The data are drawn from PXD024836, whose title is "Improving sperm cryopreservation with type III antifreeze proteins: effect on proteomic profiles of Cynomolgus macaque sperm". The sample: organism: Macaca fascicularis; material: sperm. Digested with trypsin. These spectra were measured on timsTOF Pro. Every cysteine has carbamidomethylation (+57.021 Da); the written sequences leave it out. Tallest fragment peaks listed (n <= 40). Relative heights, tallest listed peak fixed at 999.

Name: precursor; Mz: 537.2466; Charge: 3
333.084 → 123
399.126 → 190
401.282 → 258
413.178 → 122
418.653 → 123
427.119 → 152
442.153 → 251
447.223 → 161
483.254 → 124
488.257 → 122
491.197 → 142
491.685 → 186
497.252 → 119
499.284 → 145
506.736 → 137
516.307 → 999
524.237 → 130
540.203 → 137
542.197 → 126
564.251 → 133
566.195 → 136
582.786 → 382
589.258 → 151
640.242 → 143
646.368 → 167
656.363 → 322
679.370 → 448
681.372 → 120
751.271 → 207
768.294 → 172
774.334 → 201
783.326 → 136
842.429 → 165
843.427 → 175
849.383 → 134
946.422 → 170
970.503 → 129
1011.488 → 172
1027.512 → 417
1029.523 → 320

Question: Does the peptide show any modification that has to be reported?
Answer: No modifications to list.

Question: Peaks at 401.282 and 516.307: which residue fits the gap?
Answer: A residue mass of 115.027, that of aspartate (D), matches the observed gap of 115.025.

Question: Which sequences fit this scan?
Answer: CGDIHGQYYDLLR
Chance of being right: 0.99

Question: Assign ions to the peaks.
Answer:
y3: 401.282
y4: 516.307
y5: 679.370
y6: 842.429
y8: 1027.512
y9++: 582.786
b3: 333.084
b6: 640.242
b7: 768.294
y4-NH3: 499.284
b7-NH3: 751.271
internal YYD: 442.153
y6 13C: 843.427

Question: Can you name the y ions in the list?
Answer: y3, y4, y5, y6, y8 and y9.

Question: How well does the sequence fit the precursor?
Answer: The expected m/z is 537.2524, making the error -10.9 ppm.

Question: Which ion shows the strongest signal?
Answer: The signal at m/z 516.307 corresponds to y4, namely the last 4 residues (DLLR), charge 1+.